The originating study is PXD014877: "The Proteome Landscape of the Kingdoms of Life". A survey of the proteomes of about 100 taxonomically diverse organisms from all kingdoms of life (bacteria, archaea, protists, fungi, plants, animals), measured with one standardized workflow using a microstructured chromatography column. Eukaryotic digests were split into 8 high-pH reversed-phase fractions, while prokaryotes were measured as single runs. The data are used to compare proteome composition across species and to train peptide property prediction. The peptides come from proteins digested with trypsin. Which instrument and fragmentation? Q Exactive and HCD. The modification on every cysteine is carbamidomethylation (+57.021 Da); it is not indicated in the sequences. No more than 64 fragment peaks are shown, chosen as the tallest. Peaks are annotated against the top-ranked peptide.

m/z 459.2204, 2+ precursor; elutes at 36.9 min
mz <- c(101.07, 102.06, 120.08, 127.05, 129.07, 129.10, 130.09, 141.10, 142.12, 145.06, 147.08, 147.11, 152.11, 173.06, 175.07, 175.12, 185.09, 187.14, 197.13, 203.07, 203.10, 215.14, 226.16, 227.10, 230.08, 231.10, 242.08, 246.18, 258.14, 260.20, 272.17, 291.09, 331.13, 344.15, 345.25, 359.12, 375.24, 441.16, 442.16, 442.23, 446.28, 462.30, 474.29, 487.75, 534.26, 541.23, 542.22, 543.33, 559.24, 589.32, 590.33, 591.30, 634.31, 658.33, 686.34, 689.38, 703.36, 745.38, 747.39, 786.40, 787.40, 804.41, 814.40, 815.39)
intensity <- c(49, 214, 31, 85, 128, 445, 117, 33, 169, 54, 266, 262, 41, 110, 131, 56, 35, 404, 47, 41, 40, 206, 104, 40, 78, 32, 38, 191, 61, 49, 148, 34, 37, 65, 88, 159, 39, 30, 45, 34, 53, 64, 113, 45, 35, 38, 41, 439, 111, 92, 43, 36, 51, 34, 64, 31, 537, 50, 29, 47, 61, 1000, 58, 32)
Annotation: 175.12 -> y1 +R | 375.24 -> y3 +SL | 446.28 -> y4 +A | 543.33 -> y5 +P | 272.17 -> y5(2+) | 745.38 -> y7 +SD | 173.06 -> b2 +GD | 242.08 -> b3-H2O | 145.06 -> a2
Interpretation: GDSDPASLR, 0.90
Modified residues: none | Calculated monoisotopic mass: 916.4250 Da | Bonds covered: 5 of 8 | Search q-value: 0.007 | Source protein: Microtubule actin crosslinking factor 1 (MACF1, A0A8V0Z4R2) | Measured neutral mass: 916.426 Da